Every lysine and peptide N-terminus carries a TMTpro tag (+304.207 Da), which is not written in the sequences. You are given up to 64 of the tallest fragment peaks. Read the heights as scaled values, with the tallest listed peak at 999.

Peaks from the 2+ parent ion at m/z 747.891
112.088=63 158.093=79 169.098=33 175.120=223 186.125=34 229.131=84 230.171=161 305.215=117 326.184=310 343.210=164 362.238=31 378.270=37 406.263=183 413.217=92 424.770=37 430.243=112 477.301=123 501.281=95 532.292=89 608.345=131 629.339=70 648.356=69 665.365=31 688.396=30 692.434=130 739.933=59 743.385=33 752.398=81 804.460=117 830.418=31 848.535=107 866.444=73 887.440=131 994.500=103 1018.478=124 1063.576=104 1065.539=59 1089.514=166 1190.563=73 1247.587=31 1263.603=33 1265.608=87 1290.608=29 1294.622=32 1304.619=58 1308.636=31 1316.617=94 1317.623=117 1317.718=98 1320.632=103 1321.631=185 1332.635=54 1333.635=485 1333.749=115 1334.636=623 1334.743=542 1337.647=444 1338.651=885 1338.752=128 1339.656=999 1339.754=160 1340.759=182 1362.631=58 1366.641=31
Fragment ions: 175.120 y1 +R, 343.210 y3 +PA, 430.243 y4 +S, 501.281 y5 +A, 629.339 y6 +Q, 743.385 y7 +N, 830.418 y8 +S, 887.440 y9 +G, 1018.478 y10 +M, 1089.514 y11 +A, 406.263 b1 +T, 477.301 b2 +A, 608.345 b3 +M, 665.365 b4 +G, 752.398 b5 +S, 866.444 b6 +N, 994.500 b7 +Q, 1065.539 b8 +A, 158.093 y1-NH3, 229.131 y2-NH3, 326.184 y3-NH3, 413.217 y4-NH3, 378.270 a1, 112.088 imm R-NH3, 305.215 whole tag
Candidate peptides:
1. TAMGSNQASPAR [0.99]
Modified residues: only the fixed ones
Molecular formula: C54[13C]7H104N18[15N]2O21S
Monoisotopic mass: 1493.7581 Da
Share of listed intensity explained: 29%
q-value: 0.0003
Species: Mus musculus
Observed mass: 1493.767 Da
Probably mixed in: EVDRPGSK (2+), giving 648.356 b3, 692.434 y4, 804.460 b4, 848.535 y5

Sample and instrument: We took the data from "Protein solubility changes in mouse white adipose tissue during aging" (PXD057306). The analysed material came from Mus musculus. Recorded for this sample: run type: fraction series; material: white adipose tissue; fraction: basic pH reverse phase fraction 19. Proteolysis was carried out with trypsin. For these measurements the instrument was Q Exactive HF and fragmentation was done by HCD.